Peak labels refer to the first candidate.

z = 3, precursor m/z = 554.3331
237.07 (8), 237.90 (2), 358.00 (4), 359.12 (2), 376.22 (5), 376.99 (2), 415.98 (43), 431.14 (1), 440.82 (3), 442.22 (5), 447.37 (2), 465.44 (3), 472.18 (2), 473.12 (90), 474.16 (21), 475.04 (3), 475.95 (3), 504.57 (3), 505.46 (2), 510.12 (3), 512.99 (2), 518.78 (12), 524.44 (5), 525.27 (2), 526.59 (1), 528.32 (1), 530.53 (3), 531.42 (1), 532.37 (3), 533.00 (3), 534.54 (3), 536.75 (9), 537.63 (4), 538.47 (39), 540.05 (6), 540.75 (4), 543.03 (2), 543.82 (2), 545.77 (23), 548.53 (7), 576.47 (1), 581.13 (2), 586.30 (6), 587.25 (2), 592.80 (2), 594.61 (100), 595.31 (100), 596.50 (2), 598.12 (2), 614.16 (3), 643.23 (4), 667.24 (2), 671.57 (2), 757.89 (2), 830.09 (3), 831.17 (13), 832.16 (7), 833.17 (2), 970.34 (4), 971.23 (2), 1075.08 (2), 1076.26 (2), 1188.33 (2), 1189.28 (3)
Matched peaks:
y1 +K[TMT6plex] 376.22
y2 +P 473.12
y2^2+ 237.07
y7^2+ 524.44
b4 614.16
b6 +GC[Carbamidomethyl] 831.17
b8^2+ +PF 538.47
b9^2+ +L 595.31
y5^2+ or b6^2+ 415.98
y2 isotope 474.16
b6 isotope 832.16
Best hit: [TMT6plex]-ASLLGC[Carbamidomethyl]PFLPK[TMT6plex] 99%
Mods: a TMT 6/10/11-plex tag on the N-terminus, carbamidomethylation on C6 and a TMT 6/10/11-plex tag on K11; Formula: C72[13C]8H131N15[15N]2O18S; Theoretical neutral mass: 1659.9788 Da; Precursor error: -0.8 ppm; Bond coverage: 5 of 10; Species: Mus musculus

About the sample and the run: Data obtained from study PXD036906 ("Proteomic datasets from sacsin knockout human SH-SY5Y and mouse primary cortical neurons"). Taxon: Mus musculus. Protease: trypsin. Fragmentation mode: CID. Fragment masses are of low resolution, good to about 0.5 m/z.